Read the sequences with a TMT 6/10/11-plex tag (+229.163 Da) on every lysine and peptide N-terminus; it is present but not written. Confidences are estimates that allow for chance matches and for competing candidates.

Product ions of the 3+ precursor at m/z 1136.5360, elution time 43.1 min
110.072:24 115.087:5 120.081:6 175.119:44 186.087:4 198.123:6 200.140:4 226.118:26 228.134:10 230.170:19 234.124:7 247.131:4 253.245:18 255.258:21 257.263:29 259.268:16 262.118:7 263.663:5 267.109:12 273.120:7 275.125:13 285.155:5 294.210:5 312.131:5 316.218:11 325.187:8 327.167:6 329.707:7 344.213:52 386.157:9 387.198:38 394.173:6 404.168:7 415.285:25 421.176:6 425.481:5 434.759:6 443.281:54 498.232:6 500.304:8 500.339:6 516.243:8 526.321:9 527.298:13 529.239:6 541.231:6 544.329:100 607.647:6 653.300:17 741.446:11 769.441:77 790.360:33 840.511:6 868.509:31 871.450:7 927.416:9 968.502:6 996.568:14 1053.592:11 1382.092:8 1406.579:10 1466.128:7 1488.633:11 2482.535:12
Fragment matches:
- 175.12: y1
- 387.20: y3
- 516.24: y4
- 653.30: y5
- 790.36: y6
- 927.42: y7
- 344.21: b1
- 443.28: b2
- 544.33: b3
- 769.44: b5
- 868.51: b6
- 996.57: b7
- 1053.59: b8
- 273.12: y2-NH3
- 498.23: y4-H2O
- 1488.63: y12-CH4SO
- 526.32: b3-H2O
- 527.30: b3-NH3
- 316.22: a1
- 415.29: a2
- 741.45: a5
- 840.51: a6
- 186.09: int QG
- 198.12: int PQ-CO
- 200.14: int QV-CO
- 226.12: int PQ
- 228.13: int QV
- 234.12: int NF-CO
- 247.13: int HH-CO
- 262.12: int NF
- 267.11: int HE
- 275.13: int HH
- 285.16: int VQG
- 325.19: int PQV
- 327.17: int TPQ
- 386.16: int HHE-H2O
- 404.17: int HHE
- 110.07: immonium H
- 120.08: immonium F
- 230.17: tag ion
Shortlist:
1. NVTPQVQGVNFGGTNIM(ox)GEEYHHHEPDR - fairly high, 90%
Modified residues: oxidation on M17
Chemical formula: C143[13C]4H220N43[15N]O48S
Calculated mass: 3406.5952 Da
Explained intensity: 78%
Bond coverage: 13 of 27
Precursor neutral mass: 3406.586 Da
Residues the ladder does not order: P4-Q5, V9-Y21, P26-D27

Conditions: The biological source of the sample is Lathyrus oleraceus subsp. oleraceus. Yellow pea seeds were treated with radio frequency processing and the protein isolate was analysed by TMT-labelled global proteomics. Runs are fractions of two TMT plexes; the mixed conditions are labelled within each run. Recorded for this sample: material: seed protein isolate. The digesting enzyme was trypsin. Instrument: Q Exactive.